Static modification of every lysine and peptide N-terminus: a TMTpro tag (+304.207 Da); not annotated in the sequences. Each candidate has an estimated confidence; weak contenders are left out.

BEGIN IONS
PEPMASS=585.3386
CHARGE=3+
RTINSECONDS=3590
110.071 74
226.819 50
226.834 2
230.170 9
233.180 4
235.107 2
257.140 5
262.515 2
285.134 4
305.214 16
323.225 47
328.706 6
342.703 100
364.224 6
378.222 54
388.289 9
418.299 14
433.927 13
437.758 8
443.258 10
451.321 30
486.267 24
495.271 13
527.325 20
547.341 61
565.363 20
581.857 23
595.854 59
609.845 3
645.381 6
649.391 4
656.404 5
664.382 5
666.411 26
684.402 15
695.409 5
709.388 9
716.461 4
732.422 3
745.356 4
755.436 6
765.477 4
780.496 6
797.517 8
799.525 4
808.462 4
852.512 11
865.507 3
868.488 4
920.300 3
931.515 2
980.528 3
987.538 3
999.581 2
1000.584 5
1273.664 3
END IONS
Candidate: LEHAFSVTNK [almost certain, 99%]
Modified residues: only the fixed ones
Elemental formula: C67[13C]14H130N16[15N]4O22
Theoretical neutral mass: 1753.0020 Da
Backbone bonds with an ion: 9 of 9
Protein's organism: Bdellovibrio bacteriovorus
Observed mass: 1752.994 Da
Ions assigned:
* 110.071 = imm(H)
* 235.107 = int FS
* 305.214 = tag ion
* 342.703 = b(3)^2
* 378.222 = b(4)^2
* 418.299 = b(1)
* 451.321 = y(1)
* 486.267 = b(6)-H2O^2
* 495.271 = b(6)^2
* 547.341 = b(2)
* 565.363 = y(2)
* 649.391 = y(3)-NH3
* 656.404 = a(3)
* 666.411 = y(3)
* 684.402 = b(3)
* 755.436 = b(4)
* 765.477 = y(4)
* 852.512 = y(5)
* 999.581 = y(6)

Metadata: Derived from Bdellovibrio bacteriovorus HD100. Sample conditions: strain: HD100 and K-12 MG1655; material: cell pellet; genotype: wild type; medium: Ca/HEPES buffer. Digestion protease: trypsin. Spectra were acquired on Orbitrap Fusion Lumos.